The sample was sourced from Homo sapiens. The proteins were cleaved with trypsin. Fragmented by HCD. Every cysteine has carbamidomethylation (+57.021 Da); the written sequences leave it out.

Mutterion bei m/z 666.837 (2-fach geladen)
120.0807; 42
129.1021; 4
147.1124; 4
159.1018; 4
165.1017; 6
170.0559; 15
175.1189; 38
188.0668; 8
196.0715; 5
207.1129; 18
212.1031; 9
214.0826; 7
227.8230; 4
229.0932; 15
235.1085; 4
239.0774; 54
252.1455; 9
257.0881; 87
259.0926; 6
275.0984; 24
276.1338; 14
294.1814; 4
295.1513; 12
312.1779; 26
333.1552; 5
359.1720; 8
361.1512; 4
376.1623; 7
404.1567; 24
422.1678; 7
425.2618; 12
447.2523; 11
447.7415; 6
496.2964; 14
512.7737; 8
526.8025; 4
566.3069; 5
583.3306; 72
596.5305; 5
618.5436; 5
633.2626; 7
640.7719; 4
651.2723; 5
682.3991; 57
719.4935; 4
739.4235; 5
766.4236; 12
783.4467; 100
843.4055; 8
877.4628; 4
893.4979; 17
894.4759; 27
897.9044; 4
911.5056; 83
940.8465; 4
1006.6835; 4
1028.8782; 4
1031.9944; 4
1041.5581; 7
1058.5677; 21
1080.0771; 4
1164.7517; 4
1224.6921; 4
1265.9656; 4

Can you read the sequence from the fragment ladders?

Taking the precursor at m/z 666.837 with its charge of 2+, we get a neutral mass of 1331.659 Da.

y series, read from the C-terminus, starting from water plus a proton (19.018):
y1 175.1189: +156.1011 = R
y2 312.1779: +137.0590 = H
y3 425.2618: +113.0839 = L/I
y4 496.2964: +71.0346 = A
y5 583.3306: +87.0342 = S
y6 682.3991: +99.0685 = V
y7 783.4467: +101.0476 = T
y8 911.5056: +128.0589 = Q
y9 1058.5677: +147.0621 = F
Taking the last y ion from MH+ leaves 274.10 = possibly H + H

Here is the b series, read from the N-terminus and starting from a proton (1.007):
b? 188.0668: +187.0595 = a gap, left open
b? 275.0984: +87.0316 = S
b? 422.1678: +147.0694 = F
b? 651.2723: +229.1045 = maybe Q + T; order not shown

These steps get as far as <187.0595>SFQTVSALHR, leaving the gaps open. L is written for L/I.

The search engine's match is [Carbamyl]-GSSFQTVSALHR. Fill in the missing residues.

[Carbamyl]-GS accounts for the 187.0595 gap (calc. 187.059).
Whole peptide: calculated 1331.658 Da, measured 1331.659.

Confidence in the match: high
Ion assignments: 120.0807 [imm(F)] | 170.0559 [b2-H2O] | 175.1189 [y1] | 188.0668 [b2] | 207.1129 [internal SF-CO] | 235.1085 [internal SF] | 257.0881 [b3-H2O] | 275.0984 [b3] | 276.1338 [internal FQ] | 295.1513 [y2-NH3] | 312.1779 [y2] | 404.1567 [b4-H2O] | 422.1678 [b4] | 425.2618 [y3] | 447.2523 [y8-H2O++] | 447.7415 [y8-NH3++] | 496.2964 [y4] | 566.3069 [y5-NH3] | 583.3306 [y5] | 633.2626 [b6-H2O] | 651.2723 [b6] | 682.3991 [y6] | 766.4236 [y7-NH3] | 783.4467 [y7] | 893.4979 [y8-H2O] | 894.4759 [y8-NH3] | 911.5056 [y8] | 1058.5677 [y9]